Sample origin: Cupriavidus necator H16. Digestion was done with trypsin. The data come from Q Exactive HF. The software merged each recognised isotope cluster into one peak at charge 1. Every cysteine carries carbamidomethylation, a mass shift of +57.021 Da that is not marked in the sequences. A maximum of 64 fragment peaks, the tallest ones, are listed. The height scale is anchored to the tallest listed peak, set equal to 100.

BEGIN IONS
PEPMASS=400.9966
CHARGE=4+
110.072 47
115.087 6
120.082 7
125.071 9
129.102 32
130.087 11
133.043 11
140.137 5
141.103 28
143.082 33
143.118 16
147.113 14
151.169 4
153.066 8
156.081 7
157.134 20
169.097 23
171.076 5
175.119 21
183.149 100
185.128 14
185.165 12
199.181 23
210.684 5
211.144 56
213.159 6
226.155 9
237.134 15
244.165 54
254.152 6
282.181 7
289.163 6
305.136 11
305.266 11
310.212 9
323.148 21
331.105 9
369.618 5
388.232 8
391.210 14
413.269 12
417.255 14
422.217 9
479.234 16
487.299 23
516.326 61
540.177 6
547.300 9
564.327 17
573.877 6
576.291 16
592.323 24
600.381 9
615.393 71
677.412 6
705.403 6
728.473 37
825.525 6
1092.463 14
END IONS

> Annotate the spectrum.
y1 at 147.113; y3 at 417.255; y4 at 516.326; y5 at 615.393; y6 at 728.473; y7 at 825.525; y7^2 at 413.269; b3 at 323.148; b4 at 422.217; b5 at 479.234; b6 at 592.323; b7 at 705.403; y1-H2O at 129.102; y1-NH3 at 130.087; b3-H2O at 305.136; a6 at 564.327; a7 at 677.412; int LAP at 282.181; int PLV at 310.212; immonium H at 110.072

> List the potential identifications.
GQHVGLLAPLVVNRK (firm)

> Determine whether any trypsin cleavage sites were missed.
missed=1; after R14.

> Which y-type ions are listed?
y1, y3, y4, y5, y6 and y7.